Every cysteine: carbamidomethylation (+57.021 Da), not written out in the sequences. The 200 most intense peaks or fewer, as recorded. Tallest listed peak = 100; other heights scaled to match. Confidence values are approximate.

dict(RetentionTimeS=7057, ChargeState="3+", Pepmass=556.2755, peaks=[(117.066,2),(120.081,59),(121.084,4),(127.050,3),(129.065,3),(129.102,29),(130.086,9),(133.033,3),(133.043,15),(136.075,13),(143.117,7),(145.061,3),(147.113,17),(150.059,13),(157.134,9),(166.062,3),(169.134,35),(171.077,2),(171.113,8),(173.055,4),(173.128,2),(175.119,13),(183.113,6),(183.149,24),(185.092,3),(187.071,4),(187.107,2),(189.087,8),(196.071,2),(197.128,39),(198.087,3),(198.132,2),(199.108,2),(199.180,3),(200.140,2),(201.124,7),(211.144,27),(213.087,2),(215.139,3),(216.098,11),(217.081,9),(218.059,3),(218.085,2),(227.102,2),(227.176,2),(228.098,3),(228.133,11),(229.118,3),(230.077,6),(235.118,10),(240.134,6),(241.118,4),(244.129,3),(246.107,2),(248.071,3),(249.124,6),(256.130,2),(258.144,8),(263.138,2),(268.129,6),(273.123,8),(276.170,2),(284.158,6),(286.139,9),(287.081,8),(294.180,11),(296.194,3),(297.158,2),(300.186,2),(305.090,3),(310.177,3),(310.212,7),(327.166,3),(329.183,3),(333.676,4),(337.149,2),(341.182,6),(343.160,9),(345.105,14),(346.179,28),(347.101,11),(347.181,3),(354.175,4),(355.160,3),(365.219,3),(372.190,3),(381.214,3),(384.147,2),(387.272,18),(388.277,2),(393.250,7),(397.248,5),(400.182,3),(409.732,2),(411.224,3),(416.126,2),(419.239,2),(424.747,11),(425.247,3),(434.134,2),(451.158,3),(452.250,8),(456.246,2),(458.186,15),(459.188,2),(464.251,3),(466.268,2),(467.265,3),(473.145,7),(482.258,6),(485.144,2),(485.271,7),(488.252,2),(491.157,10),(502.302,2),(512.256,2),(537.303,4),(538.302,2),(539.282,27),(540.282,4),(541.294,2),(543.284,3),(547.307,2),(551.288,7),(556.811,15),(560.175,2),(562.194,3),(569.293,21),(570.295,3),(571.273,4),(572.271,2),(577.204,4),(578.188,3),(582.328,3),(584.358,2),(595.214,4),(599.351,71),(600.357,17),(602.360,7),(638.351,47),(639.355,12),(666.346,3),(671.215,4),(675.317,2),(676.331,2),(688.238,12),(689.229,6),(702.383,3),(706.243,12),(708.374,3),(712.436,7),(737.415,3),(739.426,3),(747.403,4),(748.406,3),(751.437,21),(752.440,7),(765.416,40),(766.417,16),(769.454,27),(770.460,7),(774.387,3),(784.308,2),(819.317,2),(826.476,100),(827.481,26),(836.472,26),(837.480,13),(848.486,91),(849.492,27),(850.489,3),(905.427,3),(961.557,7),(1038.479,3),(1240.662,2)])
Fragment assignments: 147.113 [y1 +K], 294.180 [y2 +F], 365.219 [y3 +A], 183.113 [y3 2+], 452.250 [y4 +S], 539.282 [y5 +S], 638.351 [y6 +V], 751.437 [y7 +L], 848.486 [y8 +P], 424.747 [y8 2+], 145.061 [b2 +GS], 305.090 [b3 +C], 491.157 [b5 +GE], 578.188 [b6 +S], 706.243 [b7 +Q], 129.102 [y1-H2O], 130.086 [y1-NH3], 276.170 [y2-H2O], 127.050 [b2-H2O], 287.081 [b3-H2O], 473.145 [b5-H2O], 560.175 [b6-H2O], 688.238 [b7-H2O], 117.066 [a2], 228.098 [internal-SSA-H2O], 246.107 [internal-SSA], 310.212 [internal-PLV], 329.183 [internal-SQL], 347.101 [internal-CGE], 434.134 [internal-SCGE], 120.081 [imm(F)], 133.043 [imm(C(cam))], 121.084 [imm(F) isotope], 425.247 [y8 2+ isotope], 540.282 [y5 isotope], 639.355 [y6 isotope], 752.440 [y7 isotope], 849.492 [y8 isotope], 850.489 [y8 2nd isotope]
Match: GSCGESQLPLVSSAFK [high, 99%]
Modifications: only the fixed ones | Calculated mass: 1665.8032 Da | Precursor mass error: +0.9 ppm | Matched intensity: 33% | Protein match: Ankyrin-2 (Ank2, Q8C8R3) | Measured neutral mass: 1665.805 Da

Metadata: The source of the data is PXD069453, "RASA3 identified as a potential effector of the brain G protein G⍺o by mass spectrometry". Sample from Mus musculus. Recorded for this sample: material: whole brain lysate immunoprecipitate; treatment: anti-Gαo IP, GDP; dose: 100 µM nucleotide; extract: gel plug in-gel tryptic digest. The sample was digested using trypsin. Spectrometer: Q Exactive Plus.